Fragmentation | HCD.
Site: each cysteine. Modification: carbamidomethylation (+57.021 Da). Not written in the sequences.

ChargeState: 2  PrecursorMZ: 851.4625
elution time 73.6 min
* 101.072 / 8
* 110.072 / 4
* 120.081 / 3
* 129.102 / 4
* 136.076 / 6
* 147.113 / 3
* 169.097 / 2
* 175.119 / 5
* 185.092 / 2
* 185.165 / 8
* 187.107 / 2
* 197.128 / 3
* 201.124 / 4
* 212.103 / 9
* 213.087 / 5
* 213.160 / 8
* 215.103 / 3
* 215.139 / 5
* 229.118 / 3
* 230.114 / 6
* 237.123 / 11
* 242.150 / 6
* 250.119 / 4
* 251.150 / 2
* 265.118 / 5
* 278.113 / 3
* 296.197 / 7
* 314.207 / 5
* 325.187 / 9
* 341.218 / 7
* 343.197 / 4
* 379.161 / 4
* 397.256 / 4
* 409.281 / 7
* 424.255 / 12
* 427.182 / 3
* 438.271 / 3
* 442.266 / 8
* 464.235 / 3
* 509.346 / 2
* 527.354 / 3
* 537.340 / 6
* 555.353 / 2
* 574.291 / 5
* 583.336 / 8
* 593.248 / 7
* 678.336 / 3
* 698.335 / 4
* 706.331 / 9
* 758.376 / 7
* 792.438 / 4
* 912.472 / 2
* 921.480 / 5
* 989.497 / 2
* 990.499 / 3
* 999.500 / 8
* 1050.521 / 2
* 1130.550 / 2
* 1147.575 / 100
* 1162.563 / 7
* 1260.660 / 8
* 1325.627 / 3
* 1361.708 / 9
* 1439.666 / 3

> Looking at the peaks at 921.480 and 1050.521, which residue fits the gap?
A residue mass of 129.043, that of glutamate (E), matches the observed gap of 129.041.

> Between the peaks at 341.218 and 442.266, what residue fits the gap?
Difference 101.048, in line with threonine (T) (residue mass 101.048).

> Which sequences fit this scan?
#1 VLQTLPEENYQVLR [secure, 99%]

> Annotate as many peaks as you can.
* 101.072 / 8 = imm(Q)
* 110.072 / 4 = ?
* 120.081 / 3 = ?
* 129.102 / 4 = ?
* 136.076 / 6 = imm(Y)
* 147.113 / 3 = ?
* 169.097 / 2 = ?
* 175.119 / 5 = y1+
* 185.092 / 2 = ?
* 185.165 / 8 = a2+
* 187.107 / 2 = ?
* 197.128 / 3 = int TL-H2O
* 201.124 / 4 = ?
* 212.103 / 9 = int QT-H2O
* 213.087 / 5 = ?
* 213.160 / 8 = b2+
* 215.103 / 3 = ?
* 215.139 / 5 = int TL
* 229.118 / 3 = ?
* 230.114 / 6 = int QT
* 237.123 / 11 = ?
* 242.150 / 6 = int LQ
* 250.119 / 4 = int NY-CO
* 251.150 / 2 = ?
* 265.118 / 5 = ?
* 278.113 / 3 = int NY
* 296.197 / 7 = ?
* 314.207 / 5 = ?
* 325.187 / 9 = int LQT-H2O
* 341.218 / 7 = b3+
* 343.197 / 4 = int LQT
* 379.161 / 4 = ?
* 397.256 / 4 = ?
* 409.281 / 7 = ?
* 424.255 / 12 = b4-H2O+
* 427.182 / 3 = ?
* 438.271 / 3 = ?
* 442.266 / 8 = b4+
* 464.235 / 3 = ?
* 509.346 / 2 = ?
* 527.354 / 3 = a5+
* 537.340 / 6 = b5-H2O+
* 555.353 / 2 = b5+
* 574.291 / 5 = y9++
* 583.336 / 8 = ?
* 593.248 / 7 = ?
* 678.336 / 3 = ?
* 698.335 / 4 = ?
* 706.331 / 9 = ?
* 758.376 / 7 = ?
* 792.438 / 4 = y6+
* 912.472 / 2 = ?
* 921.480 / 5 = y7+
* 989.497 / 2 = ?
* 990.499 / 3 = ?
* 999.500 / 8 = ?
* 1050.521 / 2 = y8+
* 1130.550 / 2 = y9-NH3+
* 1147.575 / 100 = y9+
* 1162.563 / 7 = ?
* 1260.660 / 8 = y10+
* 1325.627 / 3 = ?
* 1361.708 / 9 = y11+
* 1439.666 / 3 = ?

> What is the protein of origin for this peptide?
Rho GTPase-activating protein 1 (ARHGAP1, Q07960), residues 356 to 369.